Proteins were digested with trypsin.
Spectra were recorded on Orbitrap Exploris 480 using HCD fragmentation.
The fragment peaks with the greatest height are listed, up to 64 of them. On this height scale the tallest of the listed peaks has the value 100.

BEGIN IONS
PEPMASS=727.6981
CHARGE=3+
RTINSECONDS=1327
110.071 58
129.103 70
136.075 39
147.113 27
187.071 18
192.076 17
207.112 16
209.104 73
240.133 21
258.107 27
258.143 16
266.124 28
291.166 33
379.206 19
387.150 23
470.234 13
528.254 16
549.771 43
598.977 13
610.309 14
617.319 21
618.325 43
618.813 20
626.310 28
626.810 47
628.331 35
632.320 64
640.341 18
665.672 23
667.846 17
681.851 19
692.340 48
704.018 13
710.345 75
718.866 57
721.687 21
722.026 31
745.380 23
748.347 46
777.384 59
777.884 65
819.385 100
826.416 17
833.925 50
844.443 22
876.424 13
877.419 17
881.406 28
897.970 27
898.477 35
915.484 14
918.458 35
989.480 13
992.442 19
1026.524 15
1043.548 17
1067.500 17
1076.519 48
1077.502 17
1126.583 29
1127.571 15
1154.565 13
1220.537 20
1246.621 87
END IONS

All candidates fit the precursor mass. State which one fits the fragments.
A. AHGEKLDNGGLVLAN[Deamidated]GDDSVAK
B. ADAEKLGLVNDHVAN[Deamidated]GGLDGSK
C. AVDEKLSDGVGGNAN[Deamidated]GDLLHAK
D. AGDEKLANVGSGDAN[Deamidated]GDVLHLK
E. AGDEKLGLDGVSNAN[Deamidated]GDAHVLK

(B)
The matched b and y ions number 3 for A, 17 for B, 1 for C, 2 for D and 1 for E.

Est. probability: 0.85
Ion assignments: H immonium at 110.071, y1-H2O+ at 129.103, y1+ at 147.113, b2+ at 187.071, int. EK-H2O at 240.133, b3+ at 258.107, int. EK at 258.143, y3+ at 291.166, b4+ at 387.150, y11++ at 528.254, b6+ at 628.331, b12++ at 632.320, y20+++ at 665.672, b13++ at 681.851, y14++ at 692.340, y21+++ at 704.018, p-H2O+++ at 721.687, p-NH3+++ at 722.026, y8+ at 748.347, y16++ at 777.384, y16++ isotope at 777.884, y9+ at 819.385, y17++ at 833.925, y18++ at 897.970, y18++ isotope at 898.477, y10+ at 918.458, b11+ at 1126.583, b12-NH3+ at 1246.621